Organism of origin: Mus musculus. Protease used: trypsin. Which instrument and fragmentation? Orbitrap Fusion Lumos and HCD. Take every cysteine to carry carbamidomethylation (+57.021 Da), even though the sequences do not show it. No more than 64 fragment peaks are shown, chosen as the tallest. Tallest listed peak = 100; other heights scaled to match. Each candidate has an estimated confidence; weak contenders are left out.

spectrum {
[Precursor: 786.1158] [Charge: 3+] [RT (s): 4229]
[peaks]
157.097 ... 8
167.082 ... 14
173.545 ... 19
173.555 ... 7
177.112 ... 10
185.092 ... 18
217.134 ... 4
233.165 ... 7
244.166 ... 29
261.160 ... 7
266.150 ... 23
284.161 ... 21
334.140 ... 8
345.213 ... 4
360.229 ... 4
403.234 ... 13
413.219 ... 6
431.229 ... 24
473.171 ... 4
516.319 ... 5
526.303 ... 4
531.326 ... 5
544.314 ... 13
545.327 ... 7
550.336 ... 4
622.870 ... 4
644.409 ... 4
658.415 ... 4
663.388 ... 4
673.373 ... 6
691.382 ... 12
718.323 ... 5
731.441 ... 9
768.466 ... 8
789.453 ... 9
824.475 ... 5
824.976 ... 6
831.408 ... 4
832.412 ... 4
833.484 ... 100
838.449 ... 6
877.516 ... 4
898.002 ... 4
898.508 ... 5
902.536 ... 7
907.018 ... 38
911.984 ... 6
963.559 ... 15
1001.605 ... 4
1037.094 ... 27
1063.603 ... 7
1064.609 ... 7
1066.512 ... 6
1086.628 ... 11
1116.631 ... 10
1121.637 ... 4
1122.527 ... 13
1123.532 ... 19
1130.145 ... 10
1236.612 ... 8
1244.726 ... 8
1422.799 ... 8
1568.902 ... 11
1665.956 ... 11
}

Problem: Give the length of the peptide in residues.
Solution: It has 21 residues.

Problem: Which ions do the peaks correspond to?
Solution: 244.17: y2 | 345.21: y3 | 545.33: y5 | 658.42: y6 | 789.45: y7 | 902.54: y8 | 1001.61: y9 | 1116.63: y10 | 1244.73: y11 | 622.87: y11++ | 1568.90: y14 | 1665.96: y15 | 833.48: y15++ | 907.02: y16++ | 963.56: y17++ | 1037.09: y18++ | 1086.63: y19++ | 1130.15: y20++ | 185.09: b2 | 284.16: b3 | 431.23: b4 | 544.31: b5 | 691.38: b6 | 824.48: y15-H2O++ | 824.98: y15-NH3++ | 898.51: y16-NH3++ | 1121.64: y20-NH3++ | 167.08: b2-H2O | 266.15: b3-H2O | 413.22: b4-H2O | 526.30: b5-H2O | 673.37: b6-H2O | 898.00: b16-NH3++ | 157.10: a2 | 403.23: a4 | 516.32: a5 | 663.39: a6 | 233.17: internal FI-CO | 261.16: internal FI | 360.23: internal VFI | 550.34: internal PPNIK

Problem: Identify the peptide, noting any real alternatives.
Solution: PSVFIFPPNIKDVLMISLTPK - 99%

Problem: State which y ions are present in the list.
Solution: y2, y3, y5, y6, y7, y8, y9, y10, y11, y14, y15, y16, y17, y18, y19 and y20.

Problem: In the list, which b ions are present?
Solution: b2, b3, b4, b5 and b6.

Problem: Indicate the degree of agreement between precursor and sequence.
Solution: The error is -0.9 ppm, given a calculated m/z of 786.1165.